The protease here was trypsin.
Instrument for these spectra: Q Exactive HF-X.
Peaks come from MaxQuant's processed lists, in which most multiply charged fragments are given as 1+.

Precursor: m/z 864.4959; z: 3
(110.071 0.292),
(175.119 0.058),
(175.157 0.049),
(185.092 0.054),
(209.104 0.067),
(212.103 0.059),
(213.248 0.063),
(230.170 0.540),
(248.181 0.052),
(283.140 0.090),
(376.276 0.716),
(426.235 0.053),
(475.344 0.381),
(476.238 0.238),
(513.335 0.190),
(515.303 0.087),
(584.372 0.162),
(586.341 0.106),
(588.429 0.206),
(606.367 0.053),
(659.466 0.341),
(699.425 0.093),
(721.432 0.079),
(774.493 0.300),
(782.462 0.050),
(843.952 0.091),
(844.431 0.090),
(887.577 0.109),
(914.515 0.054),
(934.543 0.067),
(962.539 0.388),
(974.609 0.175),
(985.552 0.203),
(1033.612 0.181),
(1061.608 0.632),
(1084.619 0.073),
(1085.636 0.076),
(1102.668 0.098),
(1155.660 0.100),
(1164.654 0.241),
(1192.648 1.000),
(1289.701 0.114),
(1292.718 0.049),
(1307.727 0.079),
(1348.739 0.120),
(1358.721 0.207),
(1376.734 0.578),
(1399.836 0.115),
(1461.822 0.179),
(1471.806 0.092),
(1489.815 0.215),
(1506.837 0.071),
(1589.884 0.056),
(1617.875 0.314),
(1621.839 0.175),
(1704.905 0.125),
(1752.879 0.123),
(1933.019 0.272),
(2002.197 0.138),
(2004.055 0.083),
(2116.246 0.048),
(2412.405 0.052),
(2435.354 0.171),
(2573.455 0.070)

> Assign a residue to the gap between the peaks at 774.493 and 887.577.
The observed gap, 113.084, agrees with the residue mass of leucine or isoleucine (L/I), 113.084.

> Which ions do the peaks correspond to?
376.276: y1 +K(tmt)
475.344: y2 +V
588.429: y3 +L
659.466: y4 +A
774.493: y5 +D
887.577: y6 +L
974.609: y7 +S
1102.668: y8 +Q
1399.836: y11 +PSI
2116.246: y15
476.238: b2 +(tmt)-MN(deam)
962.539: b4 +K(tmt)E
1061.608: b5 +V
1192.648: b6 +M
1289.701: b7 +P
1376.734: b8 +S
1489.815: b9 +I
1617.875: b10 +Q
1704.905: b11 +S
1933.019: b13 +LD
2004.055: b14 +A
1085.636: y8-NH3
1358.721: b8-H2O
1471.806: b9-H2O
843.952: b11-H2O++
934.543: a4
1033.612: a5
1164.654: a6
1348.739: a8
1461.822: a9
1589.884: a10
185.092: internal PS
426.235: internal PSIQ
230.170: whole tag

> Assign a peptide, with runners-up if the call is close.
{"(tmt)-MN(deam)K(tmt)EVMPSIQSLDALVK(tmt)": "almost certain, 99%"}